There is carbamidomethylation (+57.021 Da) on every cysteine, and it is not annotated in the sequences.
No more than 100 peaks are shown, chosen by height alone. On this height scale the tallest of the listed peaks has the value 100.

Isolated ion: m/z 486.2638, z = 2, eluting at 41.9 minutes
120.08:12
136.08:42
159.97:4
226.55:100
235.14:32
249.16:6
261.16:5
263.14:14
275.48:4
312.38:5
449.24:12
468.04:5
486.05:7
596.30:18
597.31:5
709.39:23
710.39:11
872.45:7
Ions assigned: 120.08 immonium F, 136.08 immonium Y, 235.14 a2, 261.16 int(IF), 263.14 b2, 449.24 y4, 596.30 y5, 597.31 y5 M+1, 709.39 y6, 710.39 y6 M+1, 872.45 y7
Rank 1: VYIFSQSK
Certainty: firm, 99%
PTMs: none
Molecular formula: C46H70N10O13
Monoisotopic mass: 970.5124 Da
Precursor mass error: +0.7 ppm
Explained intensity: 58%
Bond coverage: 4 of 7
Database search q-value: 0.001
From protein: Polymerase/histidinol phosphatase N-terminal domain-containing protein (Ferpe_0423, H9UAM0)
Location: 293-300
Neutral mass: 970.513 Da

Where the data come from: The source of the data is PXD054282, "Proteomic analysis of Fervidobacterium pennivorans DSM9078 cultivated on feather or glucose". Sample origin: Fervidobacterium pennivorans DSM 9078. The sample: strain: DSM 9078; genome: CP003260. The enzyme used for digestion was trypsin. Instrument of acquisition: Orbitrap Exploris 480.